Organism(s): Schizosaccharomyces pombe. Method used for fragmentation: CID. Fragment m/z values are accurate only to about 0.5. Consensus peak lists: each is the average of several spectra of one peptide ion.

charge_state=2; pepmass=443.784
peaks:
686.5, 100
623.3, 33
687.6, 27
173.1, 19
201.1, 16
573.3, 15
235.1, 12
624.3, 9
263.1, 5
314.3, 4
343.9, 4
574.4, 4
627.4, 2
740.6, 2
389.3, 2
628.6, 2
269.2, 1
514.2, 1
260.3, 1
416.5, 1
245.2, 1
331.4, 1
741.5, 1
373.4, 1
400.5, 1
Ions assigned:
* 573.3 = y5
* 686.5 = y6
* 343.9 = y6^2+
* 201.1 = b2
* 314.3 = b3
* 627.4 = b6
* 740.6 = b7
* 173.1 = a2
* 574.4 = y5 13C
* 687.6 = y6 13C
* 741.5 = b7 13C
Possible sequences:
- SLLEAIIK	0.99
PTMs: none
Formula: C41H75N9O12
Matched intensity: 73%
Backbone bonds with an ion: 4 of 7
Source protein: Exportin-T (los1, O94258)
Residues: 380-387
Protein's organism: Schizosaccharomyces pombe